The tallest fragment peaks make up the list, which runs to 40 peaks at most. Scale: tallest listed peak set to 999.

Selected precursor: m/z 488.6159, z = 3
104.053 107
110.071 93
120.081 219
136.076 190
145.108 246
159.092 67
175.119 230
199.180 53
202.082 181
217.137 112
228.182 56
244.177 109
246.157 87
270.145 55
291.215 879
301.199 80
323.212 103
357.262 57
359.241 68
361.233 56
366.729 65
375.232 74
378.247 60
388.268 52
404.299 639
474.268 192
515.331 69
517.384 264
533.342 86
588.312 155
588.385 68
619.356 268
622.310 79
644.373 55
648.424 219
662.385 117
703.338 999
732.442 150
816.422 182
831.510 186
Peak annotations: y1 (291.215), y2 (404.299), y3 (517.384), y4 (648.424), b1 (246.157), b2 (359.241), b3 (474.268), b4 (588.312), b5 (703.338), b6 (816.422), Imm-M (104.053), cleaved tag (145.108)
Candidates:
1) (itraq4)-TLDNDIMLIK(itraq4) | 99%
Calculated monoisotopic mass: 1462.8309 Da; Precursor error: -3.4 ppm; Bond coverage: 9 of 9; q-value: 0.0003; Observed mass: 1462.826 Da

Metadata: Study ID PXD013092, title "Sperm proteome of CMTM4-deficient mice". The sample under study is from Mus musculus. Sample details: material: sperm; itraq mix: Cmtm4 knockout and wild type. Digestion of the proteins employed trypsin. MS instrument: Q Exactive.